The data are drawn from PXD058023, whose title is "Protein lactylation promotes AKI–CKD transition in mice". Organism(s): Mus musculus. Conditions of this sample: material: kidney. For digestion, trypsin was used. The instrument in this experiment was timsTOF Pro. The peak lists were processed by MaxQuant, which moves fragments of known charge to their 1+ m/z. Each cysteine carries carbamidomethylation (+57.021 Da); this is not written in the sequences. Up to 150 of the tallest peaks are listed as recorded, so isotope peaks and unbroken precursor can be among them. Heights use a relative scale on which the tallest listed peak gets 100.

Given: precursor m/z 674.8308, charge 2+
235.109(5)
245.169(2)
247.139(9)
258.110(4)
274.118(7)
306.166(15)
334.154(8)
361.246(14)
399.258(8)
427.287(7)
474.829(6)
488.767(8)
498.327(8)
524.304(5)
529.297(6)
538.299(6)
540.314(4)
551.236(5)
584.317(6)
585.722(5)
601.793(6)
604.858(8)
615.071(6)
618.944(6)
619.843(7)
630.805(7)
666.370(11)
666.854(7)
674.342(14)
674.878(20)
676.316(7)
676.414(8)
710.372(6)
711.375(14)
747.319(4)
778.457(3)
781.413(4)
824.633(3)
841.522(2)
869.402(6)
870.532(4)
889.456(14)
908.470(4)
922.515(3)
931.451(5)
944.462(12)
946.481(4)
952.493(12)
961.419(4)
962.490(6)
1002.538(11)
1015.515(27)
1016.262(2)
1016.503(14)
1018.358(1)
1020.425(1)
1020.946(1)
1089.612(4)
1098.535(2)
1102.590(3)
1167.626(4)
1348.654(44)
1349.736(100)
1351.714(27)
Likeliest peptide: FWAYEQYK[hydroxyisobutyryl]K [moderate, 80%] / FWAYEQYKK[hydroxyisobutyryl] [very low, 10%]
These differ only in where the modification sits.
Protein's organism: Mus musculus; Neutral mass: 1347.647 Da
Marked peaks (best match): 361.246 (y2 +K[hydroxyisobutyryl]K), 524.304 (y3 +Y), 781.413 (y5 +EQ), 944.462 (y6 +Y), 1015.515 (y7 +A), 334.154 (b2 +FW), 306.166 (a2), 1348.654 (precursor)